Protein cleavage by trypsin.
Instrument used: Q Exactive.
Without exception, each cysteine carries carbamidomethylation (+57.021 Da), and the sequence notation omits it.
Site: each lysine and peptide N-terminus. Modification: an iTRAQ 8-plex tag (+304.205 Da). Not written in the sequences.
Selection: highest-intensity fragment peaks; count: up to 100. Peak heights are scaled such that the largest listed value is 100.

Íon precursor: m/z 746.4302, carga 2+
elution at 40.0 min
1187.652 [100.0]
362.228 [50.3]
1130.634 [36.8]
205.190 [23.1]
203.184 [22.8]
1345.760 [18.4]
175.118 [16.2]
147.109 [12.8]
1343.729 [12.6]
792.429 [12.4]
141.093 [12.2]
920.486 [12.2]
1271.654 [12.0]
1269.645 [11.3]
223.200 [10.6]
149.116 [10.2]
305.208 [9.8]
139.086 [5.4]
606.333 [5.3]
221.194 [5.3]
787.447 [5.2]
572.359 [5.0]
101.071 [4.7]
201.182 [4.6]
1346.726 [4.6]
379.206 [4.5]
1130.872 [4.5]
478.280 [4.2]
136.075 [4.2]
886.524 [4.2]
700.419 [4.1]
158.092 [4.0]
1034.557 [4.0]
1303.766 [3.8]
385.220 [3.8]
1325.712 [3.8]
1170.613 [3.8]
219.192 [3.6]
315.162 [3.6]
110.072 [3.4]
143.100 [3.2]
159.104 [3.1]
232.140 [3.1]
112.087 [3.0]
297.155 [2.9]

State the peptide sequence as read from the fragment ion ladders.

The precursor at m/z 746.4302, charge 2+, has a neutral mass of 1490.846 Da.

From a start of water plus a proton (19.018), the y ions read from the C-terminal end:
y1 175.118: +156.100 = R
y2 232.140: +57.022 = G
y3 379.206: +147.066 = F
y4 478.280: +99.074 = V
y5 606.333: +128.053 = Q
y? 792.429: +186.096 = a gap that may be W, or S + V (this step gives no order)
y? 920.486: +128.057 = Q
y? 1130.634: +210.148 = a gap that may be L/I + P (this step gives no order)
Beyond the last y ion, up to the whole peptide (MH+): 361.22 = G with the terminal +304.21

b ladder, starting at 1.007 for a proton, read from the N-terminus:
b1 362.228: +361.221 = G with the terminal +304.21
b3 572.359: +210.131 = a gap that may be L/I + P (this step gives no order)
b4 700.419: +128.060 = Q
b5 787.447: +87.028 = S
b6 886.524: +99.077 = V

Sequence with mass gaps: G(210.131 Da)QSVQVFGR.

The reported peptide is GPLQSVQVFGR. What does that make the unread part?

210.131: PL, 210.137 by calculation
The peptide's calculated mass is 1490.851 Da.

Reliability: 0.99
Interpreted peaks:
ion	m/z
y1	175.118
y2	232.140
y3	379.206
y4	478.280
y5	606.333
y7	792.429
y8	920.486
y10	1130.634
b1	362.228
b3	572.359
b4	700.419
b5	787.447
b6	886.524
y1-NH3	158.092
int. QSV-H2O	297.155
int. QSV	315.162
immonium Q	101.071
immonium R-NH3	112.087
cleaved tag	305.208